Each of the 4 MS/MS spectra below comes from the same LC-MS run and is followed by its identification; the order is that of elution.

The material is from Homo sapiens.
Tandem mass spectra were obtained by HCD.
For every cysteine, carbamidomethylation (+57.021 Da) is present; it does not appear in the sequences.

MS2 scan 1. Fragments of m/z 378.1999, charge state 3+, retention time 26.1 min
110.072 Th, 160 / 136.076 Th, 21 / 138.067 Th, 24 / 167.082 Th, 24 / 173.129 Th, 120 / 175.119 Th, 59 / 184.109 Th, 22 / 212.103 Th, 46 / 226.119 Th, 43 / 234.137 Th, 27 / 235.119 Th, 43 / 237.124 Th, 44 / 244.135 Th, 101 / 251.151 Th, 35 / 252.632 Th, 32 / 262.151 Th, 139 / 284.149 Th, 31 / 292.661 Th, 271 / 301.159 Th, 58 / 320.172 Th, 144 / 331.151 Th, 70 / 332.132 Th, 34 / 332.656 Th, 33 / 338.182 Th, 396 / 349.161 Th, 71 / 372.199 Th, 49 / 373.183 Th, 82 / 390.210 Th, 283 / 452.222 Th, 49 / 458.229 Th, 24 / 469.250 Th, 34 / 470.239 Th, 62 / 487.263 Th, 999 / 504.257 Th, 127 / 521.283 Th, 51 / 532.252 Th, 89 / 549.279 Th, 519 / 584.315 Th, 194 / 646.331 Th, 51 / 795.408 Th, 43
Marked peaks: 175.119 is y1, 262.151 is y2, 390.210 is y3, 487.263 is y4, 244.135 is y4++, 584.315 is y5, 292.661 is y5++, 795.408 is y7, 338.182 is b3, 549.279 is b5, 646.331 is b6, 372.199 is b7++, 373.183 is y3-NH3, 469.250 is y4-H2O, 470.239 is y4-NH3, 284.149 is y5-NH3++, 458.229 is y8-NH3++, 320.172 is b3-H2O, 532.252 is b5-NH3, 173.129 is a2, 521.283 is a5, 184.109 is internal-PN-CO, 212.103 is internal-PN, 226.119 is internal-PQ, 235.119 is internal-HP, 251.151 is internal-LH, 349.161 is internal-HPN, 110.072 is immonium H
Hits:
1. SLHPNPPQSR, probability 0.99
Share of listed intensity explained: 88%
Backbone bonds with an ion: 6 of 9
From protein: Methyl-CpG-binding domain protein 5 (MBD5, Q9P267)
Organism: Homo sapiens

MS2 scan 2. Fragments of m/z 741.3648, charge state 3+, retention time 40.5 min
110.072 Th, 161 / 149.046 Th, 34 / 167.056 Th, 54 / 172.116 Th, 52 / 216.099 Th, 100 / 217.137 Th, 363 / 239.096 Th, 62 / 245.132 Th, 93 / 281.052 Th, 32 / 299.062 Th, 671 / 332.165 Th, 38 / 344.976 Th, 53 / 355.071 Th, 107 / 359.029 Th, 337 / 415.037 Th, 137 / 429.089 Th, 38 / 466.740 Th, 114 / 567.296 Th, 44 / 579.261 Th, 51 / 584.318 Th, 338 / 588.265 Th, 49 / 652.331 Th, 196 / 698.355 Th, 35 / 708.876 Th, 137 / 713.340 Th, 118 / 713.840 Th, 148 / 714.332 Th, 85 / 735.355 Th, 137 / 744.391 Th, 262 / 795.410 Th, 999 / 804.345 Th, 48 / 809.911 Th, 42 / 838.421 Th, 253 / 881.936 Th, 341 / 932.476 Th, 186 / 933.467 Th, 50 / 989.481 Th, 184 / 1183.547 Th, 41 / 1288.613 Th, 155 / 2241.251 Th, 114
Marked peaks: 584.318 is y5, 698.355 is y6, 795.410 is y7, 932.476 is y8, 466.740 is y8++, 652.331 is y12++, 708.876 is y13++, 744.391 is y14++, 809.911 is y15++, 838.421 is y16++, 881.936 is y17++, 989.481 is y19++, 245.132 is b2, 332.165 is b3, 714.332 is b14++, 567.296 is y5-NH3, 217.137 is a2, 735.355 is parent-H2O+++, 216.099 is internal-SQ, 110.072 is immonium H
Hits:
1. MLSQSGMALGNSLHPNPPQSR, probability 0.99
Share of listed intensity explained: 64%
Backbone bonds with an ion: 12 of 20
From protein: Methyl-CpG-binding domain protein 5 (MBD5, Q9P267)
Organism: Homo sapiens

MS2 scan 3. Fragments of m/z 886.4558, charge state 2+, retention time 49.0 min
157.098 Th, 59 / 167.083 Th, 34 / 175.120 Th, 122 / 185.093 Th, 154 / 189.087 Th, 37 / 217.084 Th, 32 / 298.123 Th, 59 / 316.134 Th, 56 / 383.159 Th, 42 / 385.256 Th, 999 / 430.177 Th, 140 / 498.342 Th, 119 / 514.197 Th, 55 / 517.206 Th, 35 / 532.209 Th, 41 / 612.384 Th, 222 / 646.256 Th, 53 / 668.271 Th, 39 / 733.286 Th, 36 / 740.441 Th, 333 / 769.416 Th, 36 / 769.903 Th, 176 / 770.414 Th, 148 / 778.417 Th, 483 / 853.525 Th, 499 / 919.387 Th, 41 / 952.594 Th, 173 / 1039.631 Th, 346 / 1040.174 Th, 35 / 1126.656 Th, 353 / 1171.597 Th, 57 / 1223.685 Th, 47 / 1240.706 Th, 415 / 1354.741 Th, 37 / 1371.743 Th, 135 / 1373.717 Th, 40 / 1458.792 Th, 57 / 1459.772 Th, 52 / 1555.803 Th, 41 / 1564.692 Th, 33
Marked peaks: 175.120 is y1, 385.256 is y3, 498.342 is y4, 612.384 is y5, 740.441 is y6, 853.525 is y7, 952.594 is y8, 1039.631 is y9, 1126.656 is y10, 1240.706 is y11, 1371.743 is y12, 1458.792 is y13, 1555.803 is y14, 778.417 is y14++, 217.084 is b2, 532.209 is b5, 646.256 is b6, 733.286 is b7, 919.387 is b9, 1223.685 is y11-NH3, 1354.741 is y12-NH3, 769.416 is y14-H2O++, 769.903 is y14-NH3++, 383.159 is b4-H2O, 514.197 is b5-H2O, 189.087 is a2, 157.098 is internal-PS-CO, 167.083 is internal-PS-H2O, 185.093 is internal-PS, 298.123 is internal-PSM-H2O, 316.134 is internal-PSM, 430.177 is internal-PSMN, 517.206 is internal-PSMNS
Hits:
1. TDPSMNSSVLQNIPLR, probability 0.99
Share of listed intensity explained: 93%
Backbone bonds with an ion: 13 of 15
From protein: Methyl-CpG-binding domain protein 5 (MBD5, Q9P267)
Organism: Homo sapiens

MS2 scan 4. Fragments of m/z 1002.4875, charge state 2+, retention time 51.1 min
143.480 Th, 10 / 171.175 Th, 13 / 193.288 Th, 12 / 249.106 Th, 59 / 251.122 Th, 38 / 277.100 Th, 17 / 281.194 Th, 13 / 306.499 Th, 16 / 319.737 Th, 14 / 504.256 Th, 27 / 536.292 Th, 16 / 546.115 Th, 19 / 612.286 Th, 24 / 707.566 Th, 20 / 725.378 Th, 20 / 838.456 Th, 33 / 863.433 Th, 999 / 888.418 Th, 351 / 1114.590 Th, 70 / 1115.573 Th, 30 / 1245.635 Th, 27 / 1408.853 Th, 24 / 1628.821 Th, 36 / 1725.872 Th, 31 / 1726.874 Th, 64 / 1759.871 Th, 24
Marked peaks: 504.256 is y5, 888.418 is y9, 1114.590 is y11, 1245.635 is y12, 1628.821 is y16, 1725.872 is y17, 863.433 is y17++, 251.122 is a2, 612.286 is internal-PPTANM, 1726.874 is y17 iso1
Hits:
1. MFPPTANMLLPTGEGQSGR, probability 0.90
Share of listed intensity explained: 83%
Backbone bonds with an ion: 6 of 18
From protein: Methyl-CpG-binding domain protein 5 (MBD5, Q9P267)
Organism: Homo sapiens